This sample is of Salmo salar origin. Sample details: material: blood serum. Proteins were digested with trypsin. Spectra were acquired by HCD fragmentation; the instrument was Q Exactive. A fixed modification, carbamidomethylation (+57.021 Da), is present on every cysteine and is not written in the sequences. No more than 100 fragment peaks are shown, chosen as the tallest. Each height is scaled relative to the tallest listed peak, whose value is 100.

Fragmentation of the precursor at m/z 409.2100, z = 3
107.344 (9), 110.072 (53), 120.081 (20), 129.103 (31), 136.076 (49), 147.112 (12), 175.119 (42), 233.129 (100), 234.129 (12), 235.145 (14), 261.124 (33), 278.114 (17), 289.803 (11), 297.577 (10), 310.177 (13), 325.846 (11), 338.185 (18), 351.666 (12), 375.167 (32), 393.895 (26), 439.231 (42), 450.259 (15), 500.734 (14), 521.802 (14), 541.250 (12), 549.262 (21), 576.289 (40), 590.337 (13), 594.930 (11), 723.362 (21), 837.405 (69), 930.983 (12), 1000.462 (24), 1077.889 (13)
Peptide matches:
1. KPYNFHTYR (prob. 99%)
Mods: none | Molecular formula: C58H80N16O14 | Calculated mass: 1224.6040 Da | Precursor error: +3.4 ppm | Share of listed intensity explained: 70% | Bond coverage: 8 of 8 | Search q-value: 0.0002 | Protein: Complement component C8 alpha chain (c8a, A0A1S3LZ65) | Residues: 240-248 | Taxon: Salmo salar | Neutral mass: 1224.608 Da | Order not fixed by the main ion series: none
What each peak is: H immonium = 110.072, F immonium = 120.081, Y immonium = 136.076, y1 = 175.119, int. PY-CO = 233.129, int. PY = 261.124, int. YN = 278.114, y2 = 338.185, int. PYN = 375.167, y3 = 439.231, y7++ = 500.734, y8++ = 549.262, y4 = 576.289, y5 = 723.362, y6 = 837.405, y7 = 1000.462